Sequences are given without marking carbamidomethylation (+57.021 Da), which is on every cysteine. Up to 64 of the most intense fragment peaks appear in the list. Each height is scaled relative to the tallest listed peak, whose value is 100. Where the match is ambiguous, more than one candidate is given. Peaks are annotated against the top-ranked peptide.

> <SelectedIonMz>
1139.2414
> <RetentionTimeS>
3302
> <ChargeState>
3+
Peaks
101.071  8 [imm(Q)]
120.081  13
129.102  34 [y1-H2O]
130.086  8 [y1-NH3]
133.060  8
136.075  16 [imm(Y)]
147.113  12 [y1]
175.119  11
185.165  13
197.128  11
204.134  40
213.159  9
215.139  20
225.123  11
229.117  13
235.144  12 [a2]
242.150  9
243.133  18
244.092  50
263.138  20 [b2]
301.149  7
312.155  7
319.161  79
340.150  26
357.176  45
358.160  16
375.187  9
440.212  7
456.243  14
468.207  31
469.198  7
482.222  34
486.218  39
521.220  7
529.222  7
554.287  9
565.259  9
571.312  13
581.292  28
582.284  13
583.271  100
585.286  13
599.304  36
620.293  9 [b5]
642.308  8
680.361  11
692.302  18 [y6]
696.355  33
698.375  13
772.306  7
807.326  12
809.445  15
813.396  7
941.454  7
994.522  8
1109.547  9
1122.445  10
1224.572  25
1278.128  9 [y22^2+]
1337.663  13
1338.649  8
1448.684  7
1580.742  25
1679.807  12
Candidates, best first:
1. VYVEELKPTPEGDLEILLQKWENGECAQK | low, 60%

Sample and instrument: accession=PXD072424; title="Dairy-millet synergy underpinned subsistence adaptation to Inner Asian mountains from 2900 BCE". The sample derives from Homo sapiens. Dental calculus (5–10 mg) demineralized in 0.5 M EDTA, lysed in SDS/DTT buffer, FASP with urea washes, iodoacetamide alkylation, overnight trypsin digestion, C18 StageTip cleanup; label-free LC-MS/MS on a Q Exactive HF-X. Experimental condition: material: dental calculus; extract: EDTA demineralization, FASP tryptic digest. The digesting enzyme was trypsin.